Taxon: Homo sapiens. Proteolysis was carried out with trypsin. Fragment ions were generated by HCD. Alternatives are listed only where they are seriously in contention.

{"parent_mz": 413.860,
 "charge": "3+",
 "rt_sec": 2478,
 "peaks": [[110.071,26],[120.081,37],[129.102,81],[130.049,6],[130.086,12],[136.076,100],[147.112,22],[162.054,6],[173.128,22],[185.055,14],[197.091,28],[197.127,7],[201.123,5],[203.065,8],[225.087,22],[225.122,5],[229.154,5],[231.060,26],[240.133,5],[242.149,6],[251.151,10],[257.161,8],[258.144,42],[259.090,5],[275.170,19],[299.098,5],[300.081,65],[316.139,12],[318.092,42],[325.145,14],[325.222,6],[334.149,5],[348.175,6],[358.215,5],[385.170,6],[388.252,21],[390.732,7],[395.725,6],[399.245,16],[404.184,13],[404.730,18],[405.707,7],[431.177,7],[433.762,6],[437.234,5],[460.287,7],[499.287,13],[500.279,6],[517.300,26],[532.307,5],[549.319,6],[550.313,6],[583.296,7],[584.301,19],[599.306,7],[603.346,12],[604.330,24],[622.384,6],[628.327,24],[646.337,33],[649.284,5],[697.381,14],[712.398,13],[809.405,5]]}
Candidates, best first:
#1 N(+0.98)DSIYEELQK, 0.90
Modified residues: deamidation on N1
Monoisotopic mass: 1238.5667 Da
Intensity explained: 57%
Backbone bonds with an ion: 8 of 9
From protein: Bis(5'-adenosyl)-triphosphatase (FHIT, P49789)
Location: 110-119
Species: Homo sapiens
Measured neutral mass: 1238.558 Da
Interpreted peaks: 136.076 is immonium Y | 129.102 is y1-H2O | 300.081 is b3-H2O | 318.092 is b3 | 258.144 is y2-NH3 | 646.337 is y5 | 517.300 is y4 | 231.060 is b2 | 628.327 is y5-H2O | 147.112 is y1 | 173.128 is int. SI-CO | 388.252 is y3 | 275.170 is y2 | 499.287 is y4-H2O | 130.086 is y1-NH3 | 203.065 is a2 | 257.161 is y2-H2O | 431.177 is b4 | 242.149 is int. LQ | 259.090 is int. EE | 809.405 is y6 | 201.123 is int. SI